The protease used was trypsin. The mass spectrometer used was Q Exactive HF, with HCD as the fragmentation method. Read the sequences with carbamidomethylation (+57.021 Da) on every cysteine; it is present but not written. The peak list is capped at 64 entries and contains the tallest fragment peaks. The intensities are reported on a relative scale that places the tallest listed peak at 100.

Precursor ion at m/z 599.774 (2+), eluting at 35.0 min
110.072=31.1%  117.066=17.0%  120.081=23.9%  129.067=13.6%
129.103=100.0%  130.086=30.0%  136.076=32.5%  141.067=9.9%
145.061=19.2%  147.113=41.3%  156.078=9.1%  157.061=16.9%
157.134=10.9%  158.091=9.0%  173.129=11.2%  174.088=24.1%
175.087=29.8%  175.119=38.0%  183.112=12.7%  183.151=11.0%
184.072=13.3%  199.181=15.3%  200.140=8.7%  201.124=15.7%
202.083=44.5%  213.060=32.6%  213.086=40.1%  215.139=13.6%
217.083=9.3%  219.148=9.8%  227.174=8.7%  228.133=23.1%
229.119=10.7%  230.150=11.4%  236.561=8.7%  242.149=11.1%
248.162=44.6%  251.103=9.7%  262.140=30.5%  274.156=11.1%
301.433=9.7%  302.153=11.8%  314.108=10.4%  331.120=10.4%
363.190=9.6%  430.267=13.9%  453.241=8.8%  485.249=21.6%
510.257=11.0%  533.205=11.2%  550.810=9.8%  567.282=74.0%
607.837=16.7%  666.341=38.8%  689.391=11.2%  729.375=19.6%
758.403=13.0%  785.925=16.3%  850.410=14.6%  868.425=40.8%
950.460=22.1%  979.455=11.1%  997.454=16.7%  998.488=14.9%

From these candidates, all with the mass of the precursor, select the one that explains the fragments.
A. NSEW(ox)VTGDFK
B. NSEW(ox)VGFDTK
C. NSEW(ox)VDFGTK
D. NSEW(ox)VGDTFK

B, i.e. NSEW(ox)VGFDTK. The number of matched b and y ions is 8 for A, 11 for B, 9 for C and 9 for D.

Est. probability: 90%
Peak assignments: {"120.081": "imm F", "129.103": "y1-H2O", "130.086": "y1-NH3", "147.113": "y1", "174.088": "a2", "184.072": "b2-H2O", "202.083": "b2", "230.150": "y2-H2O", "248.162": "y2", "331.120": "b3", "363.190": "y3", "510.257": "y4", "533.205": "b4", "567.282": "y5", "666.341": "y6", "850.410": "y7-H2O", "868.425": "y7", "979.455": "y8-H2O", "997.454": "y8"}